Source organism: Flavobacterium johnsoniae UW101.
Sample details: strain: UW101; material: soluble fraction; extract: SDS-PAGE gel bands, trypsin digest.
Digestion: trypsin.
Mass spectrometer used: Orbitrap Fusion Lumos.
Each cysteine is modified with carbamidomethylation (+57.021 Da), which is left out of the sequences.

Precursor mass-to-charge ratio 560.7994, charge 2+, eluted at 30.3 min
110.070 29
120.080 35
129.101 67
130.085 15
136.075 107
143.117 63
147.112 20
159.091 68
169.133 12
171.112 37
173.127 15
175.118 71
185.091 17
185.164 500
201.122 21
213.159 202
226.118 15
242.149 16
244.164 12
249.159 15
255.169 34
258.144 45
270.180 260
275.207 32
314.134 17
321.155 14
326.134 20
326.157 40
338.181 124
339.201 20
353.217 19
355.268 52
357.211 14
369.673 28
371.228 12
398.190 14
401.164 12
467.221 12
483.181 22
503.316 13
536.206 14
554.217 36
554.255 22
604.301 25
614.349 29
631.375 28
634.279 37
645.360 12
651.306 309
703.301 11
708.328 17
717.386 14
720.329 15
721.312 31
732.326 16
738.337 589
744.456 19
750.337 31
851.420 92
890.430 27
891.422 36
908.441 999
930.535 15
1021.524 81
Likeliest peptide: VLGISPSEYR
Confidence: 0.99
Modified residues: none; Chemical formula: C50H81N13O16; Calculated mass: 1119.5924 Da; Precursor mass error: -7.3 ppm; Matched intensity: 83%; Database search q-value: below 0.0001; Protein: Transcriptional regulator, AraC family (Fjoh_3096, A5FFA5); Location: 261-270; Protein's organism: Flavobacterium johnsoniae; Observed mass: 1119.584 Da
Matched peaks:
110.070 29 unassigned
120.080 35 unassigned
129.101 67 unassigned
130.085 15 unassigned
136.075 107 imm. Y
143.117 63 internal LG-CO
147.112 20 unassigned
159.091 68 unassigned
169.133 12 unassigned
171.112 37 internal LG
173.127 15 internal IS-CO
175.118 71 y1
185.091 17 internal SP
185.164 500 a2
201.122 21 internal IS
213.159 202 b2
226.118 15 unassigned
242.149 16 unassigned
244.164 12 unassigned
249.159 15 unassigned
255.169 34 unassigned
258.144 45 internal GIS
270.180 260 b3
275.207 32 unassigned
314.134 17 internal PSE
321.155 14 y2-NH3
326.134 20 unassigned
326.157 40 y5++
338.181 124 y2
339.201 20 unassigned
353.217 19 unassigned
355.268 52 unassigned
357.211 14 unassigned
369.673 28 y6++
371.228 12 internal LGIS
398.190 14 unassigned
401.164 12 internal SPSE
467.221 12 y3
483.181 22 unassigned
503.316 13 unassigned
536.206 14 unassigned
554.217 36 unassigned
554.255 22 y4
604.301 25 unassigned
614.349 29 unassigned
631.375 28 unassigned
634.279 37 y5-NH3
645.360 12 unassigned
651.306 309 y5
703.301 11 unassigned
708.328 17 unassigned
717.386 14 unassigned
720.329 15 y6-H2O
721.312 31 y6-NH3
732.326 16 unassigned
738.337 589 y6
744.456 19 unassigned
750.337 31 unassigned
851.420 92 y7
890.430 27 y8-H2O
891.422 36 y8-NH3
908.441 999 y8
930.535 15 unassigned
1021.524 81 y9